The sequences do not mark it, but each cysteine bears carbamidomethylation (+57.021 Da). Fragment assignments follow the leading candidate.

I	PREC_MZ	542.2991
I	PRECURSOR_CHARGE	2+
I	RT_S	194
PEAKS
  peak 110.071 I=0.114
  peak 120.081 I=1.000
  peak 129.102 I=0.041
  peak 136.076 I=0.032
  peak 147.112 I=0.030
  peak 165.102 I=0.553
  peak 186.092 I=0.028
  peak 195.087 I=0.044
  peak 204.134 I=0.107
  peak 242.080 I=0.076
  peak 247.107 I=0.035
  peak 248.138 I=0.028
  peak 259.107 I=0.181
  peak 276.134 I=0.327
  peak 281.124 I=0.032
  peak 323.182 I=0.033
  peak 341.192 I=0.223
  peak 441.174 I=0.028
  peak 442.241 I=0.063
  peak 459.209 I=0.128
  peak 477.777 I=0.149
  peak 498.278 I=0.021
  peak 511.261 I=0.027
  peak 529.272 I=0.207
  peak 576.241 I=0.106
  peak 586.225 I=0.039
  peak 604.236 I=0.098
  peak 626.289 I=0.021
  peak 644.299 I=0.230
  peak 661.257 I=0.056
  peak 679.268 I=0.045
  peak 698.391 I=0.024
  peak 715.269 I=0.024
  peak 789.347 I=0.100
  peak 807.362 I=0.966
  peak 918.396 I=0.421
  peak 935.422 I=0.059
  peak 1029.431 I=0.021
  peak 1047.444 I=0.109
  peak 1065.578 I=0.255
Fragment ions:
698.391	y6
341.192	y3-H2O
Assignment: RSAALEPSPR, probability 60%
Observed mass: 1082.584 Da

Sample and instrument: The peptides come from proteins digested with trypsin. Which instrument? Orbitrap Fusion Lumos.